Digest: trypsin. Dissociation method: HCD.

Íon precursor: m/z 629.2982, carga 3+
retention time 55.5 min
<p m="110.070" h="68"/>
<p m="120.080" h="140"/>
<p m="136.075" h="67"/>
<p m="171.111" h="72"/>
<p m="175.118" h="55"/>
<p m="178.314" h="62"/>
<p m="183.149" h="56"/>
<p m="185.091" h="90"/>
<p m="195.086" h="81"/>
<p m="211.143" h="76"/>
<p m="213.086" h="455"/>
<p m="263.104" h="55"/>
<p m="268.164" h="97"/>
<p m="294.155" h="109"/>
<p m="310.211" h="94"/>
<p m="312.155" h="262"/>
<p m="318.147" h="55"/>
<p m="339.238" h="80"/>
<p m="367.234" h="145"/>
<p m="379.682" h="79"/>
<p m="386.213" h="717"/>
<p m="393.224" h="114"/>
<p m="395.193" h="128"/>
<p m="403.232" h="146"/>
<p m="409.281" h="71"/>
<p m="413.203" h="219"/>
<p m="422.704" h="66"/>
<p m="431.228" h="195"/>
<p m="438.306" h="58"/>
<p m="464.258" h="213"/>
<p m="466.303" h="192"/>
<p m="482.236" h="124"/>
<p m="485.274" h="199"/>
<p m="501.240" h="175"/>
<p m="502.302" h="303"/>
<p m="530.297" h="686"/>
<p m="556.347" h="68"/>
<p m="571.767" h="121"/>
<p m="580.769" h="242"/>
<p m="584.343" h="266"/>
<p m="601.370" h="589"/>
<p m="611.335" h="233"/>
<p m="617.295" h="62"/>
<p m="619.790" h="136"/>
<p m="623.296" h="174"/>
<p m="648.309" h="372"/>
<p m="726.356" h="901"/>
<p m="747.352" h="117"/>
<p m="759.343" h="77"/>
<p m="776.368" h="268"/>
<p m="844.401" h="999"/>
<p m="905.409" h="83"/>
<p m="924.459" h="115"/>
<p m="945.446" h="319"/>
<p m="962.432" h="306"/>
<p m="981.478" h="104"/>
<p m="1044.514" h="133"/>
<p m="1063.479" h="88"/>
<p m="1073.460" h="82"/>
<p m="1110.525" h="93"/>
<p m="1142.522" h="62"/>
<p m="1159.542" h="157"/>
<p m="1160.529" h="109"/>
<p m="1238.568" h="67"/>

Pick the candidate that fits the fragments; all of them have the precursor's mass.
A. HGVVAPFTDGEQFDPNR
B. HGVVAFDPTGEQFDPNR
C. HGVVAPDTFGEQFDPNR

Choice B, HGVVAFDPTGEQFDPNR. The counts of b and y ions that match are 16 for A, 21 for B and 16 for C.

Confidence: 99%
Annotation: 110.070 Imm-H; 120.080 Imm-F; 171.111 VA internal; 175.118 y1; 185.091 DP-28 internal; 195.086 b2; 213.086 DP internal; 263.104 FD internal; 294.155 b3; 379.682 y6-18^2; 386.213 y3; 393.224 b4; 464.258 b5; 482.236 b10-18^2; 501.240 y4; 571.767 y10-18^2; 580.769 y10^2; 611.335 b6; 619.790 b12^2; 623.296 parent-18^3; 648.309 y5; 726.356 b7; 759.343 y6-17; 776.368 y6; 905.409 y7; 924.459 b9; 962.432 y8; 981.478 b10; 1063.479 y9; 1110.525 b11; 1142.522 y10-18; 1160.529 y10; 1238.568 b12